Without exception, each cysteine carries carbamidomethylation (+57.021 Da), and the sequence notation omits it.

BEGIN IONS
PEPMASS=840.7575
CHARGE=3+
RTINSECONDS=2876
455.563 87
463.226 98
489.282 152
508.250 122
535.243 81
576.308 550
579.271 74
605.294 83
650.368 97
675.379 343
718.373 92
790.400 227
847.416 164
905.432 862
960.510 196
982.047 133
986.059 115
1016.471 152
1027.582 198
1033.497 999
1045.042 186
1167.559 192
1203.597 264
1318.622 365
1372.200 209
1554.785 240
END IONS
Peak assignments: y4 at 489.282; y9-H2O(2+) at 508.250; y5 at 576.308; b6 at 605.294; y6 at 675.379; b7 at 718.373; y7 at 790.400; b8 at 847.416; y8 at 905.432; b9 at 960.510; y9-NH3 at 1016.471; y9 at 1033.497; y11 at 1203.597; y12 at 1318.622
Best hit: AAEIYGLEILEDGIQDDVSNVTR, probability 0.99
Modified residues: none; Molecular formula: C108H174N28O41; Calculated monoisotopic mass: 2519.2391 Da; Precursor mass error: +4.6 ppm; Matched intensity: 73%; Observed mass: 2519.251 Da; Order taken from the database: A1-G6, L10-E11, G13-I14, N20-R23

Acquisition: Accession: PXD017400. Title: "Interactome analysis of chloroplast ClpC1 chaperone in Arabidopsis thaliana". Organism: Arabidopsis thaliana. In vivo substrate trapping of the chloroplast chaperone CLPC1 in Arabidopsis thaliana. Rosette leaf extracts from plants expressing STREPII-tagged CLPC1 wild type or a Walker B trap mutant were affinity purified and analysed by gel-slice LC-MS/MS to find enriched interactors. Sample details: material: rosette leaf, StrepTactin affinity eluate. Digestion: trypsin. Spectrometer: Q Exactive.